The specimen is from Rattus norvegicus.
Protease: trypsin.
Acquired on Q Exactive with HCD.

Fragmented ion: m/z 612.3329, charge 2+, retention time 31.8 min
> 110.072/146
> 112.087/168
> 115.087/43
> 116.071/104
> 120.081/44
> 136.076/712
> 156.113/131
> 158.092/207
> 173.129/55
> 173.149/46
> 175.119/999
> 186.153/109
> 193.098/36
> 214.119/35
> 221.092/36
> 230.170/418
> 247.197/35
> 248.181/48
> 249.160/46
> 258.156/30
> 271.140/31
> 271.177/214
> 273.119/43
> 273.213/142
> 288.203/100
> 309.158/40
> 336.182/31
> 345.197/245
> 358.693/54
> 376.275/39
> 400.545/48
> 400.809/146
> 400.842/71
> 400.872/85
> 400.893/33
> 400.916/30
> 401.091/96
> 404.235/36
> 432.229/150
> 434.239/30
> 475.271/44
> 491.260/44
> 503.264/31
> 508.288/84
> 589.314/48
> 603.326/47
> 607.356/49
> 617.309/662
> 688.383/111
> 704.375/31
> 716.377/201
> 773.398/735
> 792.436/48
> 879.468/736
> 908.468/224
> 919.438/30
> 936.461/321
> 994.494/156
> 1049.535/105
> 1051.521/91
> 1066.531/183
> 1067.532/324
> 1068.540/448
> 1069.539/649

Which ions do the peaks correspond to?
175.119 y1 +R, 288.203 y2 +L, 508.288 y4 +GY, 607.356 y5 +V, 792.436 y7 +AN, 879.468 y8 +S, 345.197 b1 +[+229.1629]-D, 432.229 b2 +S, 503.264 b3 +A, 617.309 b4 +N, 716.377 b5 +V, 773.398 b6 +G, 936.461 b7 +Y, 158.092 y1-NH3, 271.177 y2-NH3, 434.239 y3-NH3, 491.260 y4-NH3, 704.375 y6-NH3, 919.438 b7-NH3, 404.235 a2, 475.271 a3, 589.314 a4, 688.383 a5, 908.468 a7, 603.326 parent-H2O++, 193.098 internal GY-CO, 214.119 internal NV, 221.092 internal GY, 271.140 internal NVG, 273.119 internal SAN, 112.087 immonium R-NH3, 136.076 immonium Y, 230.170 cleaved tag

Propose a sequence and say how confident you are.
[+229.1629]-DSANVGYLR
Confidence in the match: near certain
Other contenders: none found

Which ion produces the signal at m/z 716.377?
m/z 716.377 = b5; the first 5 residues (DSANV), charge 1+.

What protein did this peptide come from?
Vacuolar protein sorting 13 homolog C (Vps13c, A0A8I5ZMR7), residues 3673 to 3681.

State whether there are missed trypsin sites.
There are none.